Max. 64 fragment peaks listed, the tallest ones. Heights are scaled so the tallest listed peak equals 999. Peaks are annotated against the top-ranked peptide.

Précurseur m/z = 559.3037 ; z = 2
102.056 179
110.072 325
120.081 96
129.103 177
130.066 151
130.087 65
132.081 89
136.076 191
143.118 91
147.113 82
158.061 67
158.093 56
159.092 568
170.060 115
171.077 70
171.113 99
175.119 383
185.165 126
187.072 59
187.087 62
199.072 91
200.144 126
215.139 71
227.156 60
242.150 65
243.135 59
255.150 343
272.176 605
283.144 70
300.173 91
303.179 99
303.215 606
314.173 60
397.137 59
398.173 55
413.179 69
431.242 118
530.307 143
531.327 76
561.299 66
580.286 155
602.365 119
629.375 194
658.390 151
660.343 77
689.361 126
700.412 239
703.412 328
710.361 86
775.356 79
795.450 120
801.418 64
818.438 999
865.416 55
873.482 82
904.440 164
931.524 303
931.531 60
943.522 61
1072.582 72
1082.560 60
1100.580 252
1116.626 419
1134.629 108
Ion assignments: [(175.119, "y1"), (303.215, "y2"), (531.327, "y4"), (602.365, "y5"), (703.412, "y6"), (818.438, "y7"), (931.524, "y8"), (300.173, "b2"), (158.093, "y1-NH3"), (801.418, "y7-NH3"), (272.176, "a2"), (159.092, "Imm-W")]
Leading candidate: WLDTALDKR
Conf.: almost certain, 99%
Next best: none close
PTMs: none
Formula: C50H80N14O15
Calculated mass: 1116.5928 Da
Mass error: +0.1 ppm
Intensity explained: 41%
Bond coverage: 7 of 8
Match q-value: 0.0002

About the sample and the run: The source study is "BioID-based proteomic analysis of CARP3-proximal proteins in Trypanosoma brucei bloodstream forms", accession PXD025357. The sample comes from Trypanosoma brucei. Conditions of this sample: material: cells; time: bloodstream form. The enzyme used for digestion was trypsin. Acquisition was done on Q Exactive. Fragment m/z values are singly charged equivalents where a charge could be assigned, and as recorded otherwise.